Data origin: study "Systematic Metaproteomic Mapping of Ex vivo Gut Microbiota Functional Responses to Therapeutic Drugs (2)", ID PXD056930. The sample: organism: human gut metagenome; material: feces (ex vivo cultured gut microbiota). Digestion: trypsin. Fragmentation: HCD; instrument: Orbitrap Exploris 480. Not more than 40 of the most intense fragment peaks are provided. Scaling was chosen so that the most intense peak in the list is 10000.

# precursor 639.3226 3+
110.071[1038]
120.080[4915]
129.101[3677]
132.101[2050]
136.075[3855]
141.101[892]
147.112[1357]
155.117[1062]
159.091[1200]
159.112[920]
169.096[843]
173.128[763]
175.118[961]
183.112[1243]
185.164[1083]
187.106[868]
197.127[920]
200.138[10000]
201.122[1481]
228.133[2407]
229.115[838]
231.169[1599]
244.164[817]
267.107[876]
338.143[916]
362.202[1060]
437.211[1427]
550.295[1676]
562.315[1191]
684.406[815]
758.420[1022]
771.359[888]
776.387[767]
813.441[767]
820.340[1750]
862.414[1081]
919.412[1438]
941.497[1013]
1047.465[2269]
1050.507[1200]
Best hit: EHAVIPEFGNM[+15.9949]ITVTGGK, probability 90%
PTMs: oxidation on M11 | Chemical formula: C84H134N22O27S | Calculated mass: 1914.9509 Da | Mass error: -2.6 ppm | Matched intensity: 30% | Cleavages seen: 8 of 17 | Observed mass: 1914.946 Da
Fragment matches:
110.071  immonium H
120.080  immonium F
129.101  y1-H2O
147.112  y1
187.106  y2-NH3
267.107  b2
338.143  b3
362.202  y4
437.211  b4
550.295  b5
562.315  y6
776.387  b7